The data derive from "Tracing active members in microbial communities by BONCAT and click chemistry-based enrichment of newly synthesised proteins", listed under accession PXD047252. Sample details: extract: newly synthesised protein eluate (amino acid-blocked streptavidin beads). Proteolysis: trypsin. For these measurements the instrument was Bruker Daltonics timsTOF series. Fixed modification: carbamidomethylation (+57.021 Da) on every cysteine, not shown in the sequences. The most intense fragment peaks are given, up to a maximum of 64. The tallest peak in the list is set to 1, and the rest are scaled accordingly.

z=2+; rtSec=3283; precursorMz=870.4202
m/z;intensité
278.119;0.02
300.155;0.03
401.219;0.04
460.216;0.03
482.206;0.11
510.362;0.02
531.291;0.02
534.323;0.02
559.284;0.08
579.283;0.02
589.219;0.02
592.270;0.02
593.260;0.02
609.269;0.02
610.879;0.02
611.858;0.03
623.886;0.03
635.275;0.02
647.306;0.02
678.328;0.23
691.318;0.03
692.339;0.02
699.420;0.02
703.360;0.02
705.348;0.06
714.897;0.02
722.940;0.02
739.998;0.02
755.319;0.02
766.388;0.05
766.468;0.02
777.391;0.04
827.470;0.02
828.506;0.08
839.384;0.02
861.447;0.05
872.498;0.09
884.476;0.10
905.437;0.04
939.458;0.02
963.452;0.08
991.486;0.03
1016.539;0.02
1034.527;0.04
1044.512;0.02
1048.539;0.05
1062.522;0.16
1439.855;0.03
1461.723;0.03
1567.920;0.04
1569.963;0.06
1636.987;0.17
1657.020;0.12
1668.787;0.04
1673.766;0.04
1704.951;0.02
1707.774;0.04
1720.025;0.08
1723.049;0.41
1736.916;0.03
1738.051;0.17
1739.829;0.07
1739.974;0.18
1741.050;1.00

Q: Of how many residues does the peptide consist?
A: Peptide length = 16 residues.

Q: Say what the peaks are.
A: y6 = 678.33 | b10 = 1062.52 | y4 = 482.21 | b5 = 559.28 | b9 = 963.45 | precursor = 1739.83 | y15 = 1668.79 | a10 = 1034.53 | y9 = 905.44 | y7 = 777.39 | b4 = 460.22 | b10-H2O = 1044.51 | a5 = 531.29 | y2 = 278.12

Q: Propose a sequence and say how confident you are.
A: {"APQYVFEAGVPVFGVC": "near certain"}